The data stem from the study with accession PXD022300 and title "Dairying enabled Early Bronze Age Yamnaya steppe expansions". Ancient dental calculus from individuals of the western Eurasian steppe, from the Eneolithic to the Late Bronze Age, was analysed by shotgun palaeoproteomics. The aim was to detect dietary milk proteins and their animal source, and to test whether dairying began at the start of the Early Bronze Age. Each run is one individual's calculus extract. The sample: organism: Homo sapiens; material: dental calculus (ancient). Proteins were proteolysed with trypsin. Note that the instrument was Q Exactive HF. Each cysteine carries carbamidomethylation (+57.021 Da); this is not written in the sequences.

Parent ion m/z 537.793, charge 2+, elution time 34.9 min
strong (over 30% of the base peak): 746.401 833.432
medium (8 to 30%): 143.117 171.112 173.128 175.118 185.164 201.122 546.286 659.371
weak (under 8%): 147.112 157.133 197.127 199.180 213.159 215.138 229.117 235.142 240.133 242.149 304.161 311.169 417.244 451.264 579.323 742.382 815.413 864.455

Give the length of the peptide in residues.
10 residues in total.

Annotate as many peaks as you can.
- y1 +R, 175.118
- y2 +E, 304.161
- y3 +I, 417.244
- y4 +E, 546.286
- y5 +I, 659.371
- y6 +S, 746.401
- y7 +S, 833.432
- b3 +AGI, 242.149
- b4-H2O, 311.169
- internal GI-CO, 143.117
- internal GI, 171.112
- internal IS-CO, 173.128
- internal IS, 201.122

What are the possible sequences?
AGISSIEIER
How sure: high, 99%

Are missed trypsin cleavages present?
None were missed.

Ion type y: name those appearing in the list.
y1, y2, y3, y4, y5, y6 and y7.

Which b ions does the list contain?
b3.

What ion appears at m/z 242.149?
The ion at m/z 242.149 is b3, corresponding to the first 3 residues (AGI), charge 1+.